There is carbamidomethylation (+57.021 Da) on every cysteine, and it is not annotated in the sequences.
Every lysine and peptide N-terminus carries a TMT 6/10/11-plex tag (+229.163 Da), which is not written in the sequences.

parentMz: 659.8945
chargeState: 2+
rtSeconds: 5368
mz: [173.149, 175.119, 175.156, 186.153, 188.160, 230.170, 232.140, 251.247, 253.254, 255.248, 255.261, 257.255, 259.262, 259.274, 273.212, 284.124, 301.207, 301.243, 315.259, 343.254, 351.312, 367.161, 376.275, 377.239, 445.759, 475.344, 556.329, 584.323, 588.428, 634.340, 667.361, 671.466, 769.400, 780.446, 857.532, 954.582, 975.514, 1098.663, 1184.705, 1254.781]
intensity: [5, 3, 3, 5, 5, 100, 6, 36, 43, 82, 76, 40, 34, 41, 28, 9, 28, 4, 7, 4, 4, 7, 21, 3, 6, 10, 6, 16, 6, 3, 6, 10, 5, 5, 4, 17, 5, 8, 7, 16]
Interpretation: APADM(ox)LVK
P(correct): 99%
Elemental formula: C53[13C]8H105N11[15N]2O16S
Neutral mass: 1317.774 Da
Order not shown by the fragments: P2-D4
Explained peaks:
- 230.170: cleaved tag
- 273.212: a_1
- 301.207: b_1
- 376.275: y_1
- 475.344: y_2
- 556.329: a_4
- 584.323: b_4
- 588.428: y_3
- 667.361: b_5-CH4SO
- 671.466: y_4-CH4SO
- 780.446: b_6-CH4SO
- 857.532: y_6-CH4SO
- 954.582: y_7-CH4SO

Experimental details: The analysed material came from Mytilus galloprovincialis. The proteins underwent trypsin digestion. MS used: LTQ Orbitrap Elite.